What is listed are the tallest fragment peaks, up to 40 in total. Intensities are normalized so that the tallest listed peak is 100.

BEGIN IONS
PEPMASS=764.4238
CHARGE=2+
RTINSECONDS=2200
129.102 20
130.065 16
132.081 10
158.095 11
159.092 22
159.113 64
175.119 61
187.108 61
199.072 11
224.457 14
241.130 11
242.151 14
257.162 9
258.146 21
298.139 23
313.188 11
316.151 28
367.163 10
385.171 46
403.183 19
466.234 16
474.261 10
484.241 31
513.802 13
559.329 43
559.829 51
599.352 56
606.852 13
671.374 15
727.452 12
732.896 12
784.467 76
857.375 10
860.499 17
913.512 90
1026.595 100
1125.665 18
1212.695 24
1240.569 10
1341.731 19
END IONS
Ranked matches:
* SVESVIEGKPEVVR [confident]
Formula: C66H114N18O23
Calculated mass: 1526.8304 Da
Precursor error: +1.7 ppm
Matched intensity: 70%
Bond coverage: 9 of 13
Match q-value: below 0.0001
Source protein: MoxR family ATPase (OGH68_09145, A0ABY6I7C0)
Organism: Streptomyces peucetius
Annotation: 158.095 (y1-NH3) | 159.113 (a2) | 175.119 (y1) | 187.108 (b2) | 257.162 (y2-NH3) | 298.139 (b3-H2O) | 316.151 (b3) | 385.171 (b4-H2O) | 403.183 (b4) | 484.241 (b5-H2O) | 513.802 (y9++) | 599.352 (y5) | 606.852 (y11++) | 671.374 (y12++) | 727.452 (y6) | 784.467 (y7) | 913.512 (y8) | 1026.595 (y9) | 1125.665 (y10) | 1212.695 (y11) | 1341.731 (y12)

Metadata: Sample species: Streptomyces peucetius subsp. caesius. Enzymatic digestion was performed using trypsin. The instrument was Q Exactive HF, and the fragmentation method was HCD.